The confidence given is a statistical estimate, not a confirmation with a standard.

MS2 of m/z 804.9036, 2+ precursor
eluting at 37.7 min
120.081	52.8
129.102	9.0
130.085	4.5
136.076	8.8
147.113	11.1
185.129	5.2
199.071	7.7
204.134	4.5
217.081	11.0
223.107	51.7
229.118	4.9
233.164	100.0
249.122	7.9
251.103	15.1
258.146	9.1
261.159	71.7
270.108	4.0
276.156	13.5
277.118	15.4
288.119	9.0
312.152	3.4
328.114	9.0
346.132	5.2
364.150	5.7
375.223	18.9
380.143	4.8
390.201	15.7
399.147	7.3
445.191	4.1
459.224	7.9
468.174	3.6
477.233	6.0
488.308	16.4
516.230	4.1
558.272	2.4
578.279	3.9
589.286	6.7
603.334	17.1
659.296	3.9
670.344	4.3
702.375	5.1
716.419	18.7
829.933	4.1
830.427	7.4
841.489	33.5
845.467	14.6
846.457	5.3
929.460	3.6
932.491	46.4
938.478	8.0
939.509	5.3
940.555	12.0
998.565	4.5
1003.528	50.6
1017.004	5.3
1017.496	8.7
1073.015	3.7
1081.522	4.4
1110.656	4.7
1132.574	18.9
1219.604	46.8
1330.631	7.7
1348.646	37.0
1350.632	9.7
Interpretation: LFESEASEIDIVEK - 99%
Cleavages seen: 12 of 13
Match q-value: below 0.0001
Protein: Neuropeptide (NEZAVI_LOCUS15863, A0A9P0HVU8)
Residues: 194-207
Organism: Nezara viridula
Precursor neutral mass: 1607.793 Da
Explained peaks: 120.081 -> F immonium; 129.102 -> y(1)-H2O; 130.085 -> y(1)-NH3; 147.113 -> y(1); 199.071 -> ES-H2O internal; 217.081 -> ES internal; 229.118 -> ID internal; 233.164 -> a(2); 249.122 -> FE-CO internal; 258.146 -> y(2)-H2O; 261.159 -> b(2); 270.108 -> SEA-H2O internal; 276.156 -> y(2); 277.118 -> FE internal; 288.119 -> SEA internal; 364.150 -> FES internal; 375.223 -> y(3); 390.201 -> b(3); 445.191 -> SEID internal; 459.224 -> b(4)-H2O; 477.233 -> b(4); 488.308 -> y(4); 558.272 -> y(10)-NH3^2; 603.334 -> y(5); 659.296 -> b(6)-H2O; 716.419 -> y(6); 845.467 -> y(7); 932.491 -> y(8); 1003.528 -> y(9); 1132.574 -> y(10); 1219.604 -> y(11); 1330.631 -> y(12)-H2O; 1348.646 -> y(12)

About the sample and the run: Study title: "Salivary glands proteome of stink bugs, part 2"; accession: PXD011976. The analysed material came from Nezara viridula. Recorded for this sample: material: salivary glands; sex and stage: mature female; extract: soluble protein extract, trypsin digest. The proteins had been digested by trypsin. Recorded on Q Exactive Plus.